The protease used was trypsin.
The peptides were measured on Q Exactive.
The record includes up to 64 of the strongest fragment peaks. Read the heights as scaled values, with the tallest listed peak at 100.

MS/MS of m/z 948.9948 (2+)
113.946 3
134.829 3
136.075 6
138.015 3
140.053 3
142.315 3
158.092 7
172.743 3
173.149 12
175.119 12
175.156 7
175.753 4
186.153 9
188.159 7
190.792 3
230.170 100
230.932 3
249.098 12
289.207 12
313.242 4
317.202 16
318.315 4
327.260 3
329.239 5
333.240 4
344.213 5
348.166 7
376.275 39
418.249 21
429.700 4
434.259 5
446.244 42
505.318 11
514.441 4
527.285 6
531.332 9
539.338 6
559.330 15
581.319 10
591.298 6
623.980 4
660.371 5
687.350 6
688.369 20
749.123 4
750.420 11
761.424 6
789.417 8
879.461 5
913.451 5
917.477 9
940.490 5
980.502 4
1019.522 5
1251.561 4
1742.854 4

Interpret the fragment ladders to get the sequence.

The precursor ion at m/z 948.9948 carries charge 2+, so its neutral mass is 1895.975 Da.

Stepping through the y ions from the C-terminus, beginning from water plus a proton (19.018):
y1 376.275: +357.257 = K(+229.16)
y2 505.318: +129.043 = E
y? 750.420: +245.102 = possibly M + N
y? 879.461: +129.041 = E
y? 980.502: +101.041 = T
End of the y ladder to MH+: 916.48 = residues not identified by this step

b ladder (N-terminus first), start = proton (1.007):
b1 317.202: +316.195 = S with the terminal +229.16
b2 446.244: +129.042 = E
b3 559.330: +113.086 = L/I
b4 688.369: +129.039 = E
b5 789.417: +101.048 = T
b6 917.477: +128.060 = Q

That gives (tmt)-SELETQTE[245.102 Da]EK(tmt); these steps do not settle the rest. Leu and Ile weigh the same, so both are written L.

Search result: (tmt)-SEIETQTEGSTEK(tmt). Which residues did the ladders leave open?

245.102 = GST (calculated 245.101)
Whole peptide: calculated 1895.973 Da, measured 1895.975.

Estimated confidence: 99%
Peaks accounted for:
| m/z | ion |
|---|---|
| 230.170 | tag ion |
| 289.207 | a1 |
| 317.202 | b1 |
| 376.275 | y1 |
| 418.249 | a2 |
| 446.244 | b2 |
| 505.318 | y2 |
| 531.332 | a3 |
| 559.330 | b3 |
| 660.371 | a4 |
| 688.369 | b4 |
| 750.420 | y5 |
| 761.424 | a5 |
| 789.417 | b5 |
| 879.461 | y6 |
| 917.477 | b6 |
| 980.502 | y7 |